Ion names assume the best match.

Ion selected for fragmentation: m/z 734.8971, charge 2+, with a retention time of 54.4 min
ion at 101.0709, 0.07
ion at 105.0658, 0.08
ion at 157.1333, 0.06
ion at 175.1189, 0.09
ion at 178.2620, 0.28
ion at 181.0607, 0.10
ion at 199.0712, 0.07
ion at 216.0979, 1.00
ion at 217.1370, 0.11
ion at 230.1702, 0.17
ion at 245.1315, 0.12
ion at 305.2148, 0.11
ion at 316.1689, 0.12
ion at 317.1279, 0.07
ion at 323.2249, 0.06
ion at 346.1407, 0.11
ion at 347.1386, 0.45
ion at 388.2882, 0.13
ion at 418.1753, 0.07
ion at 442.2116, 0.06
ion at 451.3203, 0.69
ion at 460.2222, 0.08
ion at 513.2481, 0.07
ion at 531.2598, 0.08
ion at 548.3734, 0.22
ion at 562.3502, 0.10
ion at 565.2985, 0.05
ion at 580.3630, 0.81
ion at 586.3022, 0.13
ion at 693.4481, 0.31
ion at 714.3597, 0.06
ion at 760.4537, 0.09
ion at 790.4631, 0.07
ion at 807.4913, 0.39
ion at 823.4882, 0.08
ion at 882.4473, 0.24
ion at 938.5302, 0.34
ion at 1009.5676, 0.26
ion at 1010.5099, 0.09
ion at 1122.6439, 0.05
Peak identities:
451.3203  y1 +K(+304.21)
580.3630  y2 +E
693.4481  y3 +I
807.4913  y4 +N
938.5302  y5 +M
1009.5676  y6 +A
1122.6439  y7 +L
216.0979  b2 +SQ
347.1386  b3 +M
460.2222  b4 +L
531.2598  b5 +A
562.3502  y2-H2O
790.4631  y4-NH3
199.0712  b2-NH3
442.2116  b4-H2O
513.2481  b5-H2O
217.1370  int. ML-CO
245.1315  int. ML
316.1689  int. MLA
317.1279  int. AMN
101.0709  imm Q
305.2148  cleaved tag
Best match: SQMLAMNIEK(+304.21)
Assignment confidence: firm, 99%
Modifications: a TMTpro tag on K10
Chemical formula: C56[13C]7H110N14[15N]2O19S2
Theoretical neutral mass: 1467.7750 Da
Explained intensity: 72%
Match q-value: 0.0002
Source protein: Eukaryotic translation initiation factor 3 subunit E (Eif3e, P60229)

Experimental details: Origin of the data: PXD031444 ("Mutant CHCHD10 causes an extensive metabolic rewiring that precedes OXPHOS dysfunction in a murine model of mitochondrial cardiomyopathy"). The biological source of the sample is Mus musculus. Sample conditions: material: heart. Digestion: trypsin. Acquisition: HCD on Orbitrap Fusion Lumos.